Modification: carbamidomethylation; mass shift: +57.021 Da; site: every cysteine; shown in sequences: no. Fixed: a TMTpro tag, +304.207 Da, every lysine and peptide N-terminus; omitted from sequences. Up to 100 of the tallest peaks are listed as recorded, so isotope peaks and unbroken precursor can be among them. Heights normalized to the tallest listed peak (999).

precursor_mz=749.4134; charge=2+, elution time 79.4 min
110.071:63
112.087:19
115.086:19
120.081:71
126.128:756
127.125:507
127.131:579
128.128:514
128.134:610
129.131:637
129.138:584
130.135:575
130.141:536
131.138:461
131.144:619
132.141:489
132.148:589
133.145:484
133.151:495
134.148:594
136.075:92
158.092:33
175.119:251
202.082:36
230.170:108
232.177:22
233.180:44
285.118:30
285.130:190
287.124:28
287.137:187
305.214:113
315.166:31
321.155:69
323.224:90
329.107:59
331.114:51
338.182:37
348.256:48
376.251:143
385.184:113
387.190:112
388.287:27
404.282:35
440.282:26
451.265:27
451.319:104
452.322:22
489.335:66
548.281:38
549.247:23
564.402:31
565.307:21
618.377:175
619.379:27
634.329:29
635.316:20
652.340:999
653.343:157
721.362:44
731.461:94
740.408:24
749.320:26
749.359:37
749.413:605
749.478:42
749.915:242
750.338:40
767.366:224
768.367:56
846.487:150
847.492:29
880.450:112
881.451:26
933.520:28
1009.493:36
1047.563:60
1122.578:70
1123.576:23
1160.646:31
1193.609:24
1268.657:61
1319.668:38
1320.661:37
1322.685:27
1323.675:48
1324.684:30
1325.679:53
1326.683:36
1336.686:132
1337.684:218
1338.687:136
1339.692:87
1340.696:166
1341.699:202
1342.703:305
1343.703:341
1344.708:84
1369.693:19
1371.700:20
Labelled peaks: y1 at 175.119 | y2 at 338.182 | y3 at 451.265 | y4 at 565.307 | y5 at 652.340 | y6 at 767.366 | y7 at 880.450 | y8 at 1009.493 | y9 at 1122.578 | b1 at 376.251 | b2 at 489.335 | b3 at 618.377 | b4 at 731.461 | b5 at 846.487 | b6 at 933.520 | b7 at 1047.563 | b8 at 1160.646 | y1-17 at 158.092 | y2-17 at 321.155 | y4-17 at 548.281 | y5-18 at 634.329 | y5-17 at 635.316 | a1 at 348.256 | p-18^2 at 740.408 | p^2 at 749.413 | int SN at 202.082 | int SNL at 315.166 | imm. R-17 at 112.087 | imm. Y at 136.075 | intact tag at 305.214 | reporter ion at 126.128 | reporter ion at 127.125 | reporter ion at 127.131 | reporter ion at 128.128 | reporter ion at 128.134 | reporter ion at 129.131 | reporter ion at 129.138 | reporter ion at 130.135 | reporter ion at 130.141 | reporter ion at 131.138 | reporter ion at 131.144 | reporter ion at 132.141 | reporter ion at 132.148 | reporter ion at 133.145 | reporter ion at 133.151 | reporter ion at 134.148 | b3 iso1 at 619.379 | y5 iso1 at 653.343 | p^2 iso1 at 749.915 | y6 iso1 at 768.367 | b5 iso1 at 847.492 | y7 iso1 at 881.451 | y9 iso1 at 1123.576
Peptide call: ALELDSNLYR
Chance of being right: 99%
PTMs: only the fixed ones | Formula: C60[13C]7H109N15[15N]2O21 | Precursor mass error: -2.5 ppm | Explained intensity: 78% | Bonds covered: 9 of 9 | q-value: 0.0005

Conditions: Biological source: Homo sapiens. Peptides were produced with trypsin as the protease. Data were collected with HCD fragmentation on Orbitrap Exploris 480.